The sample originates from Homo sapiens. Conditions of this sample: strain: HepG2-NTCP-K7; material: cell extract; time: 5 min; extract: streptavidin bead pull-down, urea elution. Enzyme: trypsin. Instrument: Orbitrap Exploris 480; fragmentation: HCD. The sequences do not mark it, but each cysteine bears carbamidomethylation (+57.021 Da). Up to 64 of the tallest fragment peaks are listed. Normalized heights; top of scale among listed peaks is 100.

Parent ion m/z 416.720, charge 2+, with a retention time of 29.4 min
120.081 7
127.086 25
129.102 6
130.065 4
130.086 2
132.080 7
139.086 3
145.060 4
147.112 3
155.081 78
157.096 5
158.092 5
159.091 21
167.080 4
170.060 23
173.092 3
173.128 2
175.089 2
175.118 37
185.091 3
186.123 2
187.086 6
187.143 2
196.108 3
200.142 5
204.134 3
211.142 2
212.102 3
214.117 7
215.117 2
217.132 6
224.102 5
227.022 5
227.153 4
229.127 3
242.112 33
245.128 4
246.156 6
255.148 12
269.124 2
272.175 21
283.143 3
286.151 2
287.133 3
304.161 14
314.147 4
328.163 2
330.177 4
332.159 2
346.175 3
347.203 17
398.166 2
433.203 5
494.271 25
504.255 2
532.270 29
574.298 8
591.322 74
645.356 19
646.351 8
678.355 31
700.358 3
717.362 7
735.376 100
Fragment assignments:
120.081: imm. F
127.086: a2
145.060: GS internal
155.081: b2
157.096: SP-CO internal
158.092: y1-NH3
167.080: SP-H2O internal
173.092: TA internal
175.118: y1
185.091: SP internal
214.117: a3
217.132: PF-CO internal
224.102: b3-H2O
229.127: y2-NH3
242.112: b3
245.128: PF internal
246.156: y2
314.147: SPF-H2O internal
328.163: PFT-H2O internal
330.177: y3-NH3
332.159: SPF internal
346.175: PFT internal
347.203: y3
494.271: y4
574.298: y5-NH3
591.322: y5
678.355: y6
717.362: y7-H2O
735.376: y7
Proposed peptides: {"PGSPFTAR": "99%"}
PTMs: none | Formula: C37H57N11O11 | Theoretical neutral mass: 831.4239 Da | Matched intensity: 69% | Bond coverage: 7 of 7 | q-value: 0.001 | Species: Homo sapiens | Termini: one end was not made by the enzyme | Residues the ladder does not order: none